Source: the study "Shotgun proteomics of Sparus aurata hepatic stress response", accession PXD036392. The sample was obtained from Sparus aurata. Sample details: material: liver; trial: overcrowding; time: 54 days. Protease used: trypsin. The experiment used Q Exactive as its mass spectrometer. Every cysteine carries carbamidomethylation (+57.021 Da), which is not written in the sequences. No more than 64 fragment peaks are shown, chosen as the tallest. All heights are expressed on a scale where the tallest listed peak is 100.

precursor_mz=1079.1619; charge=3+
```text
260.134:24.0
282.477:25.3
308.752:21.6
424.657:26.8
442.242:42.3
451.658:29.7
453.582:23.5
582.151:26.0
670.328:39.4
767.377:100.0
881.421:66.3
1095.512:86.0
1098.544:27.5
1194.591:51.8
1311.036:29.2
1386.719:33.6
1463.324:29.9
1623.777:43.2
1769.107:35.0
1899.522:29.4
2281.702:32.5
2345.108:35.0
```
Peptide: AGNQLNNGWGDGGNAWGLMQVDVNPNGGGHTK
Conf.: about even, 60%
Peak annotations: 442.242: y4, 670.328: y7, 767.377: y8, 881.421: y9, 1095.512: y11, 1194.591: y12, 1623.777: y16